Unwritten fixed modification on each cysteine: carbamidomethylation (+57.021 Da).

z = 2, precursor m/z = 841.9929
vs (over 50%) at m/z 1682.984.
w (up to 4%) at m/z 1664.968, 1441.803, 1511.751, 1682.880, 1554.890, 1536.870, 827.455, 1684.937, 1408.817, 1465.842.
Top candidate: KLIIEDDRVLGGVGAK
Confidence in the match: highly likely, 90%
Formula: C74H131N21O23
Protein match: Isoaspartyl peptidase (D1632_12060, A0A3M7L8L9)
Neutral mass: 1681.971 Da
Stretches of unproven order: I3-D7, R8-V13
Ions assigned:
* 1682.984 = precursor
* 1441.803 = y14
* 1554.890 = y15
* 1536.870 = b15
* 827.455 = b7
* 1408.817 = b13
* 1465.842 = b14

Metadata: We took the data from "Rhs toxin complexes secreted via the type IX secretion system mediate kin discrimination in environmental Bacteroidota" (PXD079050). The biological material was derived from Chryseobacterium nematophagum. The sample: material: culture supernatant (secreted proteins); time: overnight culture; extract: TCA precipitation. The sample was digested using trypsin. Instrument of acquisition: timsTOF HT.